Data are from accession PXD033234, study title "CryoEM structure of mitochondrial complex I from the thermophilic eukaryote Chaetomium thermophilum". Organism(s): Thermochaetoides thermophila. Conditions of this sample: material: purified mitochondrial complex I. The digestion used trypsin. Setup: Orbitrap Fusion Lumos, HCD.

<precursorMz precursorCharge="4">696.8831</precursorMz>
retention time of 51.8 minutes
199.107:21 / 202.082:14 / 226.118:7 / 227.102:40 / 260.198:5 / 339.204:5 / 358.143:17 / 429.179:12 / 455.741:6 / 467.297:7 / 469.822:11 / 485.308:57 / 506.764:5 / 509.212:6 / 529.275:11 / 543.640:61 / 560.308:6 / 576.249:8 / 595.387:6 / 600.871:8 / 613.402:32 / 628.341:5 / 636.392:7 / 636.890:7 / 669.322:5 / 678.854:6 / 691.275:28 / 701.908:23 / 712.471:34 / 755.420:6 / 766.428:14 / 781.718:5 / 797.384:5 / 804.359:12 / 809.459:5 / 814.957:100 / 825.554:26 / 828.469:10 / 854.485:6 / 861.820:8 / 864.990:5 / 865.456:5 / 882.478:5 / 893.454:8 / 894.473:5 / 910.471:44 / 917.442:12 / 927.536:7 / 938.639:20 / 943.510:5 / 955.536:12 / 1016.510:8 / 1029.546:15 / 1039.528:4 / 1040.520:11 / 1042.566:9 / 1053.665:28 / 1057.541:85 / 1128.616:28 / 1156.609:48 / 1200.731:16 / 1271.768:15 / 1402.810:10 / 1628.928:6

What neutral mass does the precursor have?
2783.503 Da. Working: subtract the proton mass 1.00728 from the m/z, then multiply by 4.

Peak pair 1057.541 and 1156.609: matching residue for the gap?
Subtraction gives 99.068, which matches the residue mass of valine (V) (99.068).

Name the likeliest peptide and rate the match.
#1 NSTGPRPSLFVPEMAFDLLVKPQIK (prob. 99%)

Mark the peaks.
mz,ion
199.107,int PE-CO
202.082,b2+
226.118,int PQ
227.102,int PE
260.198,y2+
339.204,int PQI
358.143,int PEM
429.179,int PEMA
455.741,b9++
467.297,y4-H2O+
469.822,y8++
485.308,y4+
529.275,b10++
543.640,y14+++
576.249,int PEMAF
600.871,y10++
613.402,y5+
636.392,y11++
636.890,y11++ iso1
691.275,int PEMAFD
701.908,y12++
712.471,y6+
766.428,y13++
797.384,b8+
814.957,y14++
825.554,y7+
861.820,y23+++
882.478,a9+
893.454,b9-NH3+
910.471,b9+
938.639,y8+
1029.546,a10+
1039.528,b10-H2O+
1040.520,b10-NH3+
1053.665,y9+
1057.541,b10+
1128.616,a11+
1156.609,b11+
1200.731,y10+
1271.768,y11+
1402.810,y12+